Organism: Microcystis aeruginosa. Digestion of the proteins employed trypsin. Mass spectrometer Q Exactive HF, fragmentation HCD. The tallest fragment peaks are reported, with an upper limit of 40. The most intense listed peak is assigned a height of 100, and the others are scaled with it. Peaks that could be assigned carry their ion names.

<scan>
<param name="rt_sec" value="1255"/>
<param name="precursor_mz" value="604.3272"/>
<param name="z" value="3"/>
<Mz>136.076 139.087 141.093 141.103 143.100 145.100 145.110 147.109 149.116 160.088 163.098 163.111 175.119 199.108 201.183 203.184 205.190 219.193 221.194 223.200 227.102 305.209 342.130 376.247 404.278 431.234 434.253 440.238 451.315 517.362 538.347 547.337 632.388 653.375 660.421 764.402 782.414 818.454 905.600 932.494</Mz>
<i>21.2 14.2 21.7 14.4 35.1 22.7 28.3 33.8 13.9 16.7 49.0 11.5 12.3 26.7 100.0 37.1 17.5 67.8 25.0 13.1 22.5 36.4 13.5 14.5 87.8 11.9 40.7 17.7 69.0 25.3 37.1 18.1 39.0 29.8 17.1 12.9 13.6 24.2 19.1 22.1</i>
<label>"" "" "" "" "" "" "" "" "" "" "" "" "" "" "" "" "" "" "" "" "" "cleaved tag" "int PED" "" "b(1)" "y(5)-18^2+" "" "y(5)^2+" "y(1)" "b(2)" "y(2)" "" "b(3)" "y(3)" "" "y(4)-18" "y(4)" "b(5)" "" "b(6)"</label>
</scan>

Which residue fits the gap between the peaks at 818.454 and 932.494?
Gap of 114.040 observed, consistent with residue mass 114.043 for asparagine (N).

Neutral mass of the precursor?
Using (m/z − 1.00728) × 3, the mass is 1809.960 Da.

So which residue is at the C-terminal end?
K, that is, lysine.

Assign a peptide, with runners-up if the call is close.
[iTRAQ8plex]-VIN[Deamidated]ADNPEDSK[iTRAQ8plex]
Reliability: almost certain

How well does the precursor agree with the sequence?
Calculation gives m/z 604.3263, hence an error of +1.5 ppm.

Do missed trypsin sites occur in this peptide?
None.

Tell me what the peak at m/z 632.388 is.
Identity of m/z 632.388: b(3) - the first 3 residues (VIN), charge 1+.